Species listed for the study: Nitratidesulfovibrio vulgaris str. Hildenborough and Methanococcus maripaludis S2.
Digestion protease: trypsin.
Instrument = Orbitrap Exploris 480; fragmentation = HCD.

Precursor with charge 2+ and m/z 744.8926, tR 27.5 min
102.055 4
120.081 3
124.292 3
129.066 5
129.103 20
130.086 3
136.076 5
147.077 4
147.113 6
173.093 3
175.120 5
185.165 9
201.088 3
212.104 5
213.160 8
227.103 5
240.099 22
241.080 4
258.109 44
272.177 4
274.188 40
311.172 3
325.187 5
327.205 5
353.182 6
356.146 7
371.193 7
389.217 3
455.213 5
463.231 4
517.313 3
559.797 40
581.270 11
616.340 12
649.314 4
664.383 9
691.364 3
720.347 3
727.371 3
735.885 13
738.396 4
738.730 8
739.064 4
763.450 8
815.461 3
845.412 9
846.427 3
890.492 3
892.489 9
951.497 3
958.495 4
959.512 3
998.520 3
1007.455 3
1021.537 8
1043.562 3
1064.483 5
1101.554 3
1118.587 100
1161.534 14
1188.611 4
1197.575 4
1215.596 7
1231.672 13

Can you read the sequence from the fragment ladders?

The precursor at m/z 744.8926 with charge 2+ has a neutral mass of 1487.771 Da.

y ladder, read from the C-terminal end, beginning with water plus a proton (19.018):
y1 175.120: +156.102 = R
y2 274.188: +99.068 = V
y3 389.217: +115.029 = D
y4 517.313: +128.096 = K
y5 664.383: +147.070 = F
y6 763.450: +99.067 = V
y7 892.489: +129.039 = E
y8 1021.537: +129.048 = E
y9 1118.587: +97.050 = P
y10 1231.672: +113.085 = L/I
The last y ion falls 257.11 short of MH+, which corresponds to possibly A + W, or E + Q

The b ions, taken from the N-terminus, build up from a proton (1.007):
b2 258.109: +257.102 = possibly A + W, or E + Q
b3 371.193: +113.084 = L/I
b? 1215.596: +844.403 = unidentified residues
MH+ less water exceeds the last b ion by 255.17, corresponding to possibly R + V

So far the sequence reads (257.102 Da)LPEEVFKDVR, with masses in place of the unread parts. Leu and Ile weigh the same, so both are written L.

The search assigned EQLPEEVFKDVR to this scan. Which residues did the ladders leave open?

The gap of 257.102 is EQ, calculated 257.101.
The whole peptide comes to 1487.762 Da, against 1487.771 measured.

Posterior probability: 99%
Identified fragments: y1 = 175.12 | y2 = 274.19 | y3 = 389.22 | y4 = 517.31 | y5 = 664.38 | y6 = 763.45 | y7 = 892.49 | y8 = 1021.54 | y9 = 1118.59 | y9²⁺ = 559.80 | y10 = 1231.67 | y10²⁺ = 616.34 | b2 = 258.11 | b3 = 371.19 | b10 = 1215.60 | y9-NH3 = 1101.55 | b2-H2O = 240.10 | b2-NH3 = 241.08 | b3-H2O = 353.18 | b10-H2O = 1197.58 | a1 = 102.06 | precursor-H2O²⁺ = 735.89 | internal PE = 227.10 | internal PEE = 356.15 | internal PEEV = 455.21 | immonium F = 120.08